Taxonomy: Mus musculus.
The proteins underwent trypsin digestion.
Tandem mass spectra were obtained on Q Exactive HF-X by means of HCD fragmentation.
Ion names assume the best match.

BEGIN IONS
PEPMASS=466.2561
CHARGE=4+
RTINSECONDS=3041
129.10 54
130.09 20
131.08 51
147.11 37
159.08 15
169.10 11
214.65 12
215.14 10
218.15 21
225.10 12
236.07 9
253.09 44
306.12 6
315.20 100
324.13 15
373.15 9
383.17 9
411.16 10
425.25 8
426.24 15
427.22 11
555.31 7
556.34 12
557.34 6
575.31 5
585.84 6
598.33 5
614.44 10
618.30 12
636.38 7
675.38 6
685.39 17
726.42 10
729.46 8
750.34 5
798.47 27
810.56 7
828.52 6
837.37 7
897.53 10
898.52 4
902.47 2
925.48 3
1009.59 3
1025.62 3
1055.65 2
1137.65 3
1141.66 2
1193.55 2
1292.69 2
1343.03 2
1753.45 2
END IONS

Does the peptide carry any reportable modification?
No reportable modification.

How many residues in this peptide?
A total of 17 residues.

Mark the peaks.
147.11 (y1), 218.15 (y2), 315.20 (y3), 556.34 (y5), 685.39 (y6), 798.47 (y7), 897.53 (y8), 1025.62 (y9), 726.42 (y13^2), 159.08 (b2), 411.16 (b4), 837.37 (b8), 129.10 (y1-18), 130.09 (y1-17), 425.25 (y4-18), 426.24 (y4-17), 131.08 (a2), 383.17 (a4), 169.10 (int. PA), 215.14 (int. TL), 225.10 (int. DH-28), 253.09 (int. DH), 324.13 (int. ADH), 427.22 (int. PTLD), 555.31 (int. PTLDK)

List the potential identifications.
SADHPTLDKVLELQPAK
Confidence: 99%
Also possible: nothing close